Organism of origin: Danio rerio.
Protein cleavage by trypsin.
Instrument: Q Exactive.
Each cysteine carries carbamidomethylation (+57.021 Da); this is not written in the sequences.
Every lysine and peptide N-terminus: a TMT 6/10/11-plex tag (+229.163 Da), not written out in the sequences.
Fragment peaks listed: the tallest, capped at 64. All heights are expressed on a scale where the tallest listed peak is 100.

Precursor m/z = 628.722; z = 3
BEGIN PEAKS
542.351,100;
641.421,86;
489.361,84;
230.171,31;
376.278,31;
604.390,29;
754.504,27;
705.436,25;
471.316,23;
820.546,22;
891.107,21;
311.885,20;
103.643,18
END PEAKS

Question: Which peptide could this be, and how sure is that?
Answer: {"LQAVLSQPLTDLK": 0.99}

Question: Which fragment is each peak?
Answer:
mz,ion
376.278,y1
489.361,y2
604.390,y3
705.436,y4
471.316,b2
542.351,b3
641.421,b4
754.504,b5
230.171,intact tag

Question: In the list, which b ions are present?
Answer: b2, b3, b4 and b5.

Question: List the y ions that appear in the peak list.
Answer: y1, y2, y3 and y4.